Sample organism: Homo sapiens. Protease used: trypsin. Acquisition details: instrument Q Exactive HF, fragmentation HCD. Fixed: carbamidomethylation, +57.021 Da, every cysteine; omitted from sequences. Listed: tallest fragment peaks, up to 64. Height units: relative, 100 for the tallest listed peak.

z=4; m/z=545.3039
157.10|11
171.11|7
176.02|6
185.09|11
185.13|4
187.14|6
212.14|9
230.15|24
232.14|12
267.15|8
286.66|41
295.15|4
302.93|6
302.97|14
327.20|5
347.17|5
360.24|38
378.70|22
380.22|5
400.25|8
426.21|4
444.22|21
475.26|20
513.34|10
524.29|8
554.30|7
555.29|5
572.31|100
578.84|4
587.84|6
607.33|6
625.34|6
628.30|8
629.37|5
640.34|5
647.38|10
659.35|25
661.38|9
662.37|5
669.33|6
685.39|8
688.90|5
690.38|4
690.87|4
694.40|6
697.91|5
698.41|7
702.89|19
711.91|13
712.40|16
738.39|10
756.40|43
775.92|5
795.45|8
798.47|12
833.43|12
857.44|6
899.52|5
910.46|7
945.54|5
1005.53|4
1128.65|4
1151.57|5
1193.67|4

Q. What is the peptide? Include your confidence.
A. TKGLIDGLTKFFTPSPDGRK
Estimated probability: 0.99

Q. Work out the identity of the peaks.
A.
int PS-CO	157.10
int GL	171.11
int PS	185.09
b2-H2O	212.14
b2	230.15
int FF-CO	267.15
y5^2	286.66
int FF	295.15
y3	360.24
y7^2	378.70
b4	400.25
int PDGR	426.21
y4	475.26
b5	513.34
int TKFF	524.29
y5-H2O	554.30
y5-NH3	555.29
y5	572.31
b11-H2O^2	578.84
b11^2	587.84
y11^2	640.34
y6	659.35
b12^2	661.38
b7	685.39
y12^2	690.87
b13-H2O^2	702.89
b13^2	711.91
y7-H2O	738.39
y7	756.40
y14^2	775.92
b15-NH3^2	795.45
b8	798.47
y15^2	833.43
y8	857.44
b9	899.52
y10	1151.57